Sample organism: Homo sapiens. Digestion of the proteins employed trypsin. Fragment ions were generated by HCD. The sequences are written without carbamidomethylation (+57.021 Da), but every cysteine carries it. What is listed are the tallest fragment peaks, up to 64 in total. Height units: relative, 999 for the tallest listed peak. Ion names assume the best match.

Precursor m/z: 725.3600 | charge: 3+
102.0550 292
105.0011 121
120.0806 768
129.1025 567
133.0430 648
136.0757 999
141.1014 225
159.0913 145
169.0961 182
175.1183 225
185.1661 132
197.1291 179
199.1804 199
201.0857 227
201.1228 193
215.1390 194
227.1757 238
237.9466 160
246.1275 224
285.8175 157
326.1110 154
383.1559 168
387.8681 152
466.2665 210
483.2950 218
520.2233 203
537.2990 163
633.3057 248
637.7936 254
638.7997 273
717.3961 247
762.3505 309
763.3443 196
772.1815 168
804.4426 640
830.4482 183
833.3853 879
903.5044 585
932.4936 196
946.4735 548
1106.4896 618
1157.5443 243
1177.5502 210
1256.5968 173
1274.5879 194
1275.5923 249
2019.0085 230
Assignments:
  102.0550 immonium E
  129.1025 y1-H2O
  133.0430 immonium C(cam)
  199.1804 a2
  227.1757 b2
  466.2665 b5-NH3
  483.2950 b5
  520.2233 y4
  633.3057 y5
  637.7936 y11^2+
  762.3505 y6
  833.3853 y7
  946.4735 y8
  1106.4896 y9
  1177.5502 y10
  1256.5968 y11-H2O
  1274.5879 y11
  1275.5923 y11 iso1
Rank 1: IIANALSSEPACLAEIEEDK selected as M+1 (90%)
PTMs: only the fixed ones | Calculated mass: 2172.0620 Da | Share of listed intensity explained: 45% | Bond coverage: 10 of 19 | Source protein: DNA-dependent protein kinase catalytic subunit (PRKDC, P78527) | Location: 3336-3355 | Protein's organism: Homo sapiens | Neutral mass: 2173.058 Da (M+1 peak) | Residues the ladder does not order: A3-A5, L6-E9, E17-K20